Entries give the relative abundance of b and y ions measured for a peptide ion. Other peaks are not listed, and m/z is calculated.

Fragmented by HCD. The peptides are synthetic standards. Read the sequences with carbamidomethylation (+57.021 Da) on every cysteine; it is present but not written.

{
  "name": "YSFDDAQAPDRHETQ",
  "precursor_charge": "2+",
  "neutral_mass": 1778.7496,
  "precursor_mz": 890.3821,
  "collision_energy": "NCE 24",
  "data": {"147.076": [53, "y1+"],"248.124": [113, "y2+"],"251.103": [63, "b2+"],"377.167": [35, "y3+"],"398.171": [9, "b3+"],"513.198": [96, "b4+"],"514.226": [76, "y4+"],"576.773": [99, "y10++"],"628.225": [161, "b5+"],"634.287": [191, "y11++"],"670.327": [168, "y5+"],"691.800": [96, "y12++"],"699.262": [73, "b6+"],"702.302": [82, "b12++"],"765.334": [264, "y13++"],"766.824": [591, "b13++"],"785.354": [24, "y6+"],"808.850": [191, "y14++"],"817.348": [586, "b14++"],"827.321": [132, "b7+"],"882.406": [999, "y7+"],"898.358": [213, "b8+"],"953.444": [439, "y8+"],"1081.502": [151, "y9+"],"1110.438": [48, "b10+"],"1152.539": [164, "y10+"],"1266.539": [52, "b11+"],"1267.566": [98, "y11+"],"1382.593": [54, "y12+"],"1403.597": [50, "b12+"],"1529.661": [9, "y13+"],"1532.640": [47, "b13+"]}
}

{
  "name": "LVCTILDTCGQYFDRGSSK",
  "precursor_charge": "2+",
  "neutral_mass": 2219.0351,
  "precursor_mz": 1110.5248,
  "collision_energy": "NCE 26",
  "data": {"373.190": [134, "b3+"],"474.238": [183, "b4+"],"534.299": [356, "y5+"],"587.322": [157, "b5+"],"700.406": [111, "b6+"],"815.433": [164, "b7+"],"924.433": [337, "y16++"],"1004.449": [999, "y17++"],"1144.538": [188, "y10+"],"1405.616": [458, "y12+"],"1520.643": [276, "y13+"],"1633.728": [137, "y14+"]}
}

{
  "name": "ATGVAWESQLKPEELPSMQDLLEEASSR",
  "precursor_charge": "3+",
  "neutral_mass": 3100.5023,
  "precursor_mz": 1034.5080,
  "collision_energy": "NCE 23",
  "data": {"173.092": [70, "b2+"],"175.119": [103, "y1+"],"262.151": [32, "y2+"],"329.182": [142, "b4+"],"349.183": [103, "y3+"],"400.219": [193, "b5+"],"420.220": [110, "y4+"],"549.263": [92, "y5+"],"574.283": [50, "y10++"],"586.298": [90, "b6+"],"586.309": [90, "b11++"],"678.305": [288, "y6+"],"699.357": [43, "b13++"],"715.341": [147, "b7+"],"731.846": [999, "y13++"],"763.878": [87, "b14++"],"788.388": [165, "y14++"],"791.389": [229, "y7+"],"802.373": [40, "b8+"],"820.420": [124, "b15++"],"904.473": [164, "y8+"],"930.432": [71, "b9+"],"965.957": [245, "y17++"],"977.983": [59, "b18++"],"1019.500": [264, "y9+"],"1030.004": [199, "y18++"],"1043.516": [222, "b10+"],"1086.546": [128, "y19++"],"1099.525": [35, "b20++"],"1147.559": [246, "y10+"],"1150.576": [120, "y20++"],"1156.067": [50, "b21++"],"1171.611": [151, "b11+"],"1194.092": [287, "y21++"],"1212.609": [81, "b22++"],"1258.613": [211, "y22++"],"1278.599": [64, "y11+"],"1351.653": [426, "y23++"],"1365.631": [157, "y12+"],"1387.171": [395, "y24++"],"1462.684": [538, "y13+"],"1465.216": [75, "y26++"],"1526.749": [68, "b14+"],"1575.768": [41, "y14+"],"1639.833": [195, "b15+"],"1930.906": [47, "y17+"]}
}

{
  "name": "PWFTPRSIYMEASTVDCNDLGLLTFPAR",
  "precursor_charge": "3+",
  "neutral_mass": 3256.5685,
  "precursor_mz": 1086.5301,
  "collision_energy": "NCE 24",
  "data": {"175.119": [117, "y1+"],"246.156": [36, "y2+"],"284.139": [157, "b2+"],"343.209": [999, "y3+"],"431.208": [78, "b3+"],"490.277": [456, "y4+"],"532.255": [73, "b4+"],"591.325": [423, "y5+"],"640.318": [29, "b10++"],"688.853": [40, "y12++"],"704.409": [390, "y6+"],"704.840": [120, "b11++"],"740.358": [175, "b12++"],"746.367": [24, "y13++"],"783.874": [104, "b13++"],"795.901": [36, "y14++"],"834.398": [55, "b14++"],"846.425": [56, "y15++"],"874.515": [428, "y8+"],"883.932": [35, "b15++"],"941.446": [123, "b16++"],"985.525": [57, "b8+"],"987.599": [125, "y9+"],"1078.482": [136, "b18++"],"1102.625": [72, "y10+"],"1135.996": [97, "b19++"],"1148.589": [58, "b9+"],"1192.538": [70, "b20++"],"1216.668": [105, "y11+"],"1221.049": [44, "b21++"],"1277.591": [62, "b22++"],"1279.629": [67, "b10+"],"1334.133": [32, "b23++"],"1376.699": [219, "y12+"],"1408.672": [66, "b11+"],"1479.709": [50, "b12+"],"1491.726": [363, "y13+"],"1590.794": [66, "y14+"],"1691.842": [32, "y15+"]}
}

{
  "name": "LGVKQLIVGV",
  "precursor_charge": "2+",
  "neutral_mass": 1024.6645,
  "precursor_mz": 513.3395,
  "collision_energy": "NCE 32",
  "data": {"118.086": [262, "y1+"],"171.113": [41, "b2+"],"175.108": [891, "y2+"],"270.181": [25, "b3+"],"274.176": [270, "y3+"],"320.213": [60, "b6++"],"376.755": [39, "b7++"],"526.335": [196, "b5+"],"639.419": [912, "b6+"],"752.503": [999, "b7+"],"756.498": [50, "y7+"],"851.571": [328, "b8+"],"855.566": [16, "y8+"],"908.593": [118, "b9+"],"912.588": [32, "y9+"]}
}

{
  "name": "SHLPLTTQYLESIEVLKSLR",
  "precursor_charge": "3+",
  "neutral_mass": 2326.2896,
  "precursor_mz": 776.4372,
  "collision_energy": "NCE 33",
  "data": {"175.119": [381, "y1+"],"225.098": [993, "b2+"],"288.203": [83, "y2+"],"325.187": [151, "b6++"],"338.182": [510, "b3+"],"375.235": [410, "y3+"],"422.766": [120, "y7++"],"439.740": [115, "b8++"],"503.330": [499, "y4+"],"521.272": [416, "b9++"],"522.824": [204, "y9++"],"548.319": [255, "b5+"],"587.346": [132, "y10++"],"616.414": [569, "y5+"],"642.335": [102, "b11++"],"643.888": [129, "y11++"],"649.367": [243, "b6+"],"715.482": [482, "y6+"],"750.414": [97, "b7+"],"789.448": [102, "y13++"],"844.525": [999, "y7+"],"878.473": [608, "b8+"],"890.496": [118, "y15++"],"957.609": [330, "y8+"],"995.565": [583, "y17++"],"1041.536": [448, "b9+"],"1044.641": [773, "y9+"],"1052.107": [201, "y18++"],"1173.684": [764, "y10+"],"1286.768": [488, "y11+"],"1449.831": [342, "y12+"]}
}

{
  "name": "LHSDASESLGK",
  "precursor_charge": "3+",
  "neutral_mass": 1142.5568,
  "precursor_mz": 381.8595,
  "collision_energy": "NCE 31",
  "data": {"147.113": [381, "y1+"],"204.134": [999, "y2+"],"251.150": [504, "b2+"],"317.218": [274, "y3+"],"404.250": [545, "y4+"],"453.209": [296, "b4+"],"524.246": [178, "b5+"],"533.293": [201, "y5+"],"611.278": [178, "b6+"]}
}

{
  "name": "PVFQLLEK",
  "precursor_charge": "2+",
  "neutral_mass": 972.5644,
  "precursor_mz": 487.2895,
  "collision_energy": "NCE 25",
  "data": {"147.113": [83, "y1+"],"197.128": [444, "b2+"],"276.155": [56, "y2+"],"344.197": [47, "b3+"],"389.239": [58, "y3+"],"438.763": [9, "y7++"],"472.255": [42, "b4+"],"502.324": [59, "y4+"],"585.340": [62, "b5+"],"630.382": [81, "y5+"],"698.424": [38, "b6+"],"777.451": [999, "y6+"],"827.466": [35, "b7+"],"876.519": [240, "y7+"]}
}

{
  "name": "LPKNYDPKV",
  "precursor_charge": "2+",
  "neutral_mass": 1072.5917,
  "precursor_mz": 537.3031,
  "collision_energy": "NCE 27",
  "data": {"118.086": [10, "y1+"],"211.144": [47, "b2+"],"246.181": [72, "y2+"],"339.239": [28, "b3+"],"343.234": [957, "y3+"],"432.235": [41, "y7++"],"453.282": [20, "b4+"],"478.764": [110, "b8++"],"480.761": [231, "y8++"],"616.345": [17, "b5+"],"731.372": [999, "b6+"],"735.367": [46, "y6+"],"863.462": [68, "y7+"],"960.515": [50, "y8+"]}
}

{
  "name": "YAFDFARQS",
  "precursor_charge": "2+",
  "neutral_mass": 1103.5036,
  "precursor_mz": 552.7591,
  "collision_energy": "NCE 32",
  "data": {"106.050": [18, "y1+"],"234.108": [16, "y2+"],"235.108": [469, "b2+"],"304.661": [11, "y5++"],"382.176": [19, "b3+"],"390.210": [76, "y3+"],"435.709": [17, "y7++"],"436.208": [7, "b7++"],"461.247": [205, "y4+"],"497.203": [32, "b4+"],"608.315": [572, "y5+"],"723.342": [615, "y6+"],"870.410": [999, "y7+"],"871.410": [349, "b7+"],"941.448": [384, "y8+"]}
}

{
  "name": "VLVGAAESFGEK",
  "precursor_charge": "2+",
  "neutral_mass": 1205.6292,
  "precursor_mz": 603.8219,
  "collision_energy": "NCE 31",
  "data": {"147.113": [63, "y1+"],"213.160": [948, "b2+"],"276.155": [10, "y2+"],"312.228": [69, "b3+"],"333.177": [60, "y3+"],"369.250": [24, "b4+"],"419.701": [17, "y8++"],"440.287": [9, "b5+"],"480.245": [73, "y4+"],"497.746": [113, "y10++"],"554.288": [12, "y11++"],"567.277": [143, "y5+"],"696.320": [149, "y6+"],"767.357": [267, "y7+"],"838.394": [180, "y8+"],"895.416": [999, "y9+"],"994.484": [762, "y10+"],"1107.568": [53, "y11+"]}
}

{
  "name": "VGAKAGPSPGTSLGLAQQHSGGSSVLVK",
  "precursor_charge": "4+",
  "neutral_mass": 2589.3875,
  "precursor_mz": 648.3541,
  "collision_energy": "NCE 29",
  "data": {"147.113": [105, "y1+"],"157.097": [72, "b2+"],"228.134": [47, "b3+"],"246.181": [47, "y2+"],"334.690": [31, "b8++"],"356.229": [18, "b4+"],"359.265": [51, "y3+"],"383.216": [19, "b9++"],"411.727": [34, "b10++"],"427.266": [25, "b5+"],"462.251": [36, "b11++"],"484.288": [32, "b6+"],"485.769": [32, "y10++"],"562.309": [26, "b13++"],"590.820": [20, "b14++"],"613.828": [25, "y12++"],"641.681": [166, "y20+++"],"649.347": [999, "y13++"],"668.373": [297, "b8+"],"705.889": [79, "y14++"],"734.399": [526, "y15++"],"746.441": [28, "y8+"],"790.941": [121, "y16++"],"822.447": [53, "b10+"],"831.114": [54, "y27+++"],"833.473": [64, "y9+"],"834.457": [127, "y17++"],"913.492": [57, "y19++"],"923.495": [42, "b11+"],"970.532": [42, "y10+"]}
}

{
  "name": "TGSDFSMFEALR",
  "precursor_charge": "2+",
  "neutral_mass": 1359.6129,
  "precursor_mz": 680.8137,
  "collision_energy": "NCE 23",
  "data": {"159.076": [169, "b2+"],"175.119": [140, "y1+"],"246.108": [138, "b3+"],"288.203": [98, "y2+"],"359.240": [181, "y3+"],"361.135": [335, "b4+"],"488.283": [225, "y4+"],"500.750": [37, "y8++"],"508.204": [302, "b5+"],"558.263": [14, "y9++"],"595.236": [98, "b6+"],"601.779": [117, "y10++"],"630.290": [49, "y11++"],"635.351": [471, "y5+"],"726.276": [81, "b7+"],"766.392": [423, "y6+"],"853.424": [999, "y7+"],"873.345": [51, "b8+"],"1000.492": [389, "y8+"],"1002.387": [48, "b9+"],"1073.424": [42, "b10+"],"1115.519": [211, "y9+"],"1186.509": [36, "b11+"],"1202.551": [147, "y10+"],"1259.573": [35, "y11+"]}
}

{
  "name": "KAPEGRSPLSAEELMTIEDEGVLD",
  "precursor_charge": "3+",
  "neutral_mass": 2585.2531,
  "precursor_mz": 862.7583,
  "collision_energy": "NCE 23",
  "data": {"134.045": [18, "y1+"],"247.129": [509, "y2+"],"532.261": [20, "y5+"],"676.844": [67, "b13++"],"733.386": [128, "b14++"],"798.906": [144, "b15++"],"849.430": [135, "b16++"],"905.972": [213, "b17++"],"970.493": [191, "b18++"],"1028.007": [177, "b19++"],"1092.528": [118, "b20++"],"1121.039": [737, "b21++"],"1170.573": [999, "b22++"]}
}